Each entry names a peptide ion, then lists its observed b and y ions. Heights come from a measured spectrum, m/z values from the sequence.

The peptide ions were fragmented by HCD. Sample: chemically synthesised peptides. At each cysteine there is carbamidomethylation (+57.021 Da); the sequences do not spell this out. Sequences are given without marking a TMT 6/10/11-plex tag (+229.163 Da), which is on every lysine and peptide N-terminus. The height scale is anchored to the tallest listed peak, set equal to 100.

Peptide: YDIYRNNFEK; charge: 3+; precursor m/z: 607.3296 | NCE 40
[376.276:48.0] [y1],
[393.234:13.0] [b1],
[470.758:6.0] [b5²⁺],
[505.318:31.0] [y2],
[508.260:100.0] [b2],
[518.790:3.0] [y6²⁺],
[527.780:3.0] [b6²⁺],
[584.801:7.0] [b7²⁺],
[600.322:5.0] [y7²⁺],
[621.345:49.0] [b3],
[652.387:21.0] [y3],
[656.864:38.0] [y8²⁺],
[658.335:2.0] [b8²⁺],
[714.378:11.0] [y9²⁺],
[722.857:8.0] [b9²⁺],
[766.430:12.0] [y4],
[784.408:22.0] [b4],
[880.473:17.0] [y5],
[940.509:2.0] [b5],
[1054.552:1.0] [b6],
[1168.595:2.0] [b7],
[1199.637:1.0] [y7],
[1315.663:1.0] [b8],
[1444.706:1.0] [b9]

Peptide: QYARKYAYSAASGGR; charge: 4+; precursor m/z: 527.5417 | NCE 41
[175.119:100.0] [y1],
[188.601:3.4] [y4²⁺],
[232.140:5.7] [y2],
[289.162:30.7] [y3],
[358.229:34.1] [b1],
[369.234:5.7] [b5³⁺],
[374.719:14.8] [b4²⁺],
[376.194:78.4] [y4],
[423.589:5.7] [b6³⁺],
[447.231:86.4] [y5],
[501.622:8.0] [b8³⁺],
[518.268:70.5] [y6],
[521.292:67.0] [b2],
[529.625:5.7] [y13³⁺],
[530.633:39.8] [b9³⁺],
[554.312:34.1] [b10³⁺],
[577.991:34.1] [b11³⁺],
[583.979:10.2] [y14³⁺],
[592.329:29.5] [b3],
[605.300:96.6] [y7],
[607.002:18.2] [b12³⁺],
[626.009:21.6] [b13³⁺],
[645.016:51.1] [b14³⁺],
[680.365:19.3] [y11²⁺],
[748.430:9.1] [b4],
[751.930:10.2] [b8²⁺],
[768.363:47.7] [y8],
[795.446:15.9] [b9²⁺],
[830.964:11.4] [b10²⁺],
[839.401:25.0] [y9],
[1002.464:14.8] [y10]

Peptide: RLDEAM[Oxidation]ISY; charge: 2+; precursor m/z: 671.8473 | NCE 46
[182.081:52.5] [y1],
[269.113:21.3] [y2],
[372.216:100.0] [b4²⁺],
[386.271:19.7] [b1],
[407.735:65.6] [b5²⁺],
[481.252:11.5] [b6²⁺],
[499.355:6.6] [b2],
[614.382:68.9] [b3],
[743.425:70.5] [b4],
[814.462:62.3] [b5],
[961.497:4.9] [b6]

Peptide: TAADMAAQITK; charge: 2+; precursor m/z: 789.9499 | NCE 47
[331.218:38.0] [b1],
[376.276:23.0] [y1],
[402.255:31.0] [b2],
[473.292:15.0] [b3],
[477.323:19.0] [y2],
[588.319:100.0] [b4],
[589.326:11.0] [y9²⁺],
[590.407:7.0] [y3],
[718.466:2.0] [y4],
[719.360:27.0] [b5],
[790.397:24.0] [b6],
[861.434:9.0] [b7],
[989.492:3.0] [b8]

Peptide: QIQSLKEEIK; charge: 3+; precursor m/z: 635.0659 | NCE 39
[358.229:100.0] [b1],
[376.276:62.0] [y1],
[471.313:40.0] [b2],
[489.360:39.0] [y2],
[552.855:19.0] [y5²⁺],
[578.876:25.0] [b6²⁺],
[599.371:30.0] [b3],
[609.397:16.0] [y6²⁺],
[618.402:30.0] [y3],
[643.398:34.0] [b7²⁺],
[652.913:35.0] [y7²⁺],
[686.403:19.0] [b4],
[707.919:53.0] [b8²⁺],
[716.942:43.0] [y8²⁺],
[747.445:29.0] [y4],
[764.461:21.0] [b9²⁺],
[773.484:69.0] [y9²⁺],
[799.488:14.0] [b5],
[1104.703:5.0] [y5],
[1304.819:3.0] [y7]

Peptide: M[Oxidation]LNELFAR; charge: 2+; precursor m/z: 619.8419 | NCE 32
[175.119:100.0] [y1],
[246.156:6.0] [y2],
[377.206:24.0] [b1],
[393.224:8.0] [y3],
[490.290:12.0] [b2],
[506.309:77.0] [y4],
[635.351:6.0] [y5],
[733.375:54.0] [b4],
[749.394:21.0] [y6],
[846.459:57.0] [b5],
[862.478:48.0] [y7],
[993.528:29.0] [b6],
[1064.565:19.0] [b7]

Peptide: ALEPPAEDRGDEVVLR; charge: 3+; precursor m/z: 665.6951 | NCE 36
[175.119:37.0] [y1],
[288.203:4.0] [y2],
[301.207:15.0] [b1],
[387.271:3.0] [y3],
[414.291:18.0] [b2],
[472.270:33.0] [y8²⁺],
[486.340:12.0] [y4],
[529.783:39.0] [y9²⁺],
[543.334:76.0] [b3],
[604.827:6.0] [b9²⁺],
[615.382:23.0] [y5],
[640.387:8.0] [b4],
[678.349:5.0] [y12²⁺],
[690.852:25.0] [b11²⁺],
[726.876:100.0] [y13²⁺],
[730.409:1.0] [y6],
[755.373:37.0] [b12²⁺],
[787.431:17.0] [y7],
[791.397:9.0] [y14²⁺],
[804.907:34.0] [b13²⁺],
[808.477:5.0] [b6],
[847.939:14.0] [y15²⁺],
[854.441:33.0] [b14²⁺],
[910.983:17.0] [b15²⁺],
[937.519:9.0] [b7],
[943.532:1.0] [y8],
[1052.546:7.0] [b8]